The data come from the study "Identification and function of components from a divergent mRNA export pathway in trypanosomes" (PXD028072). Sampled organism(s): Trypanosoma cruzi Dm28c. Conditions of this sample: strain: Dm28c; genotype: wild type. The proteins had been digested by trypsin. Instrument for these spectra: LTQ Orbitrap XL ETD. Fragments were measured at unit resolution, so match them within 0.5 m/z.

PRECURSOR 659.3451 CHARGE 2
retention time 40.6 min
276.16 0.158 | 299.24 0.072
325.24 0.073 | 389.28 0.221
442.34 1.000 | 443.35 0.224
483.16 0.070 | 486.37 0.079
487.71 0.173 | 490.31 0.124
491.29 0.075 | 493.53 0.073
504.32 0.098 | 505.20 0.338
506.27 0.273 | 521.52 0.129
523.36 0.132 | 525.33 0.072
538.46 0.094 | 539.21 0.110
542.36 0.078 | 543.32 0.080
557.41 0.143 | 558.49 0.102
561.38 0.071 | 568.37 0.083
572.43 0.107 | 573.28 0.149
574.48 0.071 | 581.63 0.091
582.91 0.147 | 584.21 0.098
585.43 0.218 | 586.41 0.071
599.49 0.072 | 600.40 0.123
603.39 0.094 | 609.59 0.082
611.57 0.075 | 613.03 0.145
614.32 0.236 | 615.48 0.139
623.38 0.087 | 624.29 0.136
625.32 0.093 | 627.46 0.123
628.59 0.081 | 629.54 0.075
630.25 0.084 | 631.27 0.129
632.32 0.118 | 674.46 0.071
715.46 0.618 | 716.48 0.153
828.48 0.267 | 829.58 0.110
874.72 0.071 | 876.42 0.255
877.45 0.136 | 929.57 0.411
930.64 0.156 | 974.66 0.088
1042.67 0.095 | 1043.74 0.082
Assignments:
442.34	y4
557.41	y5
715.46	y7
828.48	y8
929.57	y9
1042.67	y10
276.16	b2
389.28	b3
490.31	b4
603.39	b5
674.46	b6
876.42	b8
585.43	b5-H2O
443.35	y4 iso1
716.48	y7 iso1
829.58	y8 iso1
877.45	b8 iso1
930.64	y9 iso1
Peptide: M[Oxidation]QLTIASDPGIR (prob. 0.99)
Elemental formula: C55H96N16O19S | Explained intensity: 47% | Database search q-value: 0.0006 | Observed mass: 1316.676 Da | Order taken from the database: M1-Q2, P9-R12